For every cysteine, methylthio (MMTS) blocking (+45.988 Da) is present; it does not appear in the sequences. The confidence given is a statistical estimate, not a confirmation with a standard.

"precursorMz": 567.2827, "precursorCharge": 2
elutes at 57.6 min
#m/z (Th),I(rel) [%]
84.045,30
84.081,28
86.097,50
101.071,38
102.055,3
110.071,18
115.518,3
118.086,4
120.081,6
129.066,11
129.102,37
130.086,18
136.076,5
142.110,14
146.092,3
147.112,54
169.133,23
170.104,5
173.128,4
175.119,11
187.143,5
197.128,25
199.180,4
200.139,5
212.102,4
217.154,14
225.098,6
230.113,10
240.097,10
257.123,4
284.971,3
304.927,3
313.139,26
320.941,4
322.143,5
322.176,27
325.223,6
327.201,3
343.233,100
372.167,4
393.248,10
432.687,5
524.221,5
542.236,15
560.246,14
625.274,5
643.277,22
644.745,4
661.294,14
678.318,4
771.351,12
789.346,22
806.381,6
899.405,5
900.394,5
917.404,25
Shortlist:
- HSFSTTQQVV (confidence 0.99)
Modifications: none | Elemental formula: C49H76N14O17 | Calculated monoisotopic mass: 1132.5513 Da | Mass error: -0.4 ppm | Explained intensity: 30% | Backbone bonds with an ion: 7 of 9 | Neutral mass: 1132.551 Da
Peak labels: 84.045 Q-NH3 immonium | 101.071 Q immonium | 110.071 H immonium | 118.086 y1 | 120.081 F immonium | 217.154 y2 | 225.098 b2 | 322.143 b6-H2O^2 | 327.201 y3-H2O | 372.167 b3 | 542.236 b5-H2O | 560.246 b5 | 643.277 b6-H2O | 661.294 b6 | 789.346 b7 | 899.405 b8-H2O | 917.404 b8

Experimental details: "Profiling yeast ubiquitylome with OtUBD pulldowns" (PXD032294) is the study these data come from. Organism(s): Saccharomyces cerevisiae. Protease: trypsin. The peptides were measured on Q Exactive.